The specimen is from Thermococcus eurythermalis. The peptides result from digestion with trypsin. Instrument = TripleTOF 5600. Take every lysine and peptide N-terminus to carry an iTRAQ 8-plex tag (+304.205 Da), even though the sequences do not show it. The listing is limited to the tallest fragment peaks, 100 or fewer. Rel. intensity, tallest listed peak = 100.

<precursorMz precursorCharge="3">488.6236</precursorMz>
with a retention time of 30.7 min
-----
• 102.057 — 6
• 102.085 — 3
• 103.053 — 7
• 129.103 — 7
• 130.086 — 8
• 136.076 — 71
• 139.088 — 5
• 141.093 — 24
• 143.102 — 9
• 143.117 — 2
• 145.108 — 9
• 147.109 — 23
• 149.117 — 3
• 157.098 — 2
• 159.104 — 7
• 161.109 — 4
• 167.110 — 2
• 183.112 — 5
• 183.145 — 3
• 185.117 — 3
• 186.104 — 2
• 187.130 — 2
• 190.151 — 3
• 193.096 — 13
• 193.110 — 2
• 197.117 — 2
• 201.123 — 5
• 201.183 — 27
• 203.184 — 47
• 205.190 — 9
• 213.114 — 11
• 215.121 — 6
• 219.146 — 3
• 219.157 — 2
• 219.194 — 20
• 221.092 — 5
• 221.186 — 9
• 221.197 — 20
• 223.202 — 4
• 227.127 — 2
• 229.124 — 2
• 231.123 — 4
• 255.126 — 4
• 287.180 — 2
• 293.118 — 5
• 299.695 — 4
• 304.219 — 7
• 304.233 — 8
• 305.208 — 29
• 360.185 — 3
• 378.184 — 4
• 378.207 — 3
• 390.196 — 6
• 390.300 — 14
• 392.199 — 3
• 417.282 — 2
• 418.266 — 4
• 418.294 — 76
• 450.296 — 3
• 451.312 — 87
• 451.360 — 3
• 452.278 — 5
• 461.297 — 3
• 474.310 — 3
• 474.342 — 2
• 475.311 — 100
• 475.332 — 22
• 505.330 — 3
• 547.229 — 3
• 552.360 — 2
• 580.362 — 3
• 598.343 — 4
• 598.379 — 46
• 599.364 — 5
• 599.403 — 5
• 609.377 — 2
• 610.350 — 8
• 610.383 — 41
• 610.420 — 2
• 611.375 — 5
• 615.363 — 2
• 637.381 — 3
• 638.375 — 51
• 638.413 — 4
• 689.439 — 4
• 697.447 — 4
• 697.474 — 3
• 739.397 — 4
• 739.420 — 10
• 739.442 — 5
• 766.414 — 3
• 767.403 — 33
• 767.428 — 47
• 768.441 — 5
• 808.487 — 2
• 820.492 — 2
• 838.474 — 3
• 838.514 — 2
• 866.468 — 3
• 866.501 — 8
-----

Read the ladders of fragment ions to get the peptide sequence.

In neutral form, the 3+ precursor at m/z 488.6236 has a mass of 1462.849 Da.

y-ion series, C-terminus onward, starting at 19.018 (water plus a proton):
y1 451.312: +432.294 = K(+304.21)
y2 598.379: +147.067 = F
y3 697.447: +99.068 = V
MH+ exceeds the last y ion by 766.41, corresponding to a gap, left open

b series read N-terminus first; origin at a proton (1.007):
b1 418.294: +417.287 = L/I with the terminal +304.21
b2 475.311: +57.017 = G
b3 638.375: +163.064 = Y
b4 767.428: +129.053 = E
The whole peptide (MH+ - H2O) lies 678.42 above the last b ion, matching a gap, left open

With a calculated mass of 1462.865 Da, LGYEVFK is the matched peptide. The masses do not tell L from I, so that choice is not read from the ladders.

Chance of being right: 99%
Assignments:
ion	m/z
b2	475.311
y1	451.312
b1	418.294
immonium Y	136.076
b3	638.375
b4	767.428
y2	598.379
a3	610.383
cleaved tag	305.208
a1	390.300
internal GY-28	193.096
a4	739.420
immonium E	102.057
b4 13C	768.441
internal GY	221.092
y3	697.447
y2^2	299.695
b5	866.468
y2-18	580.362
y4-18	808.487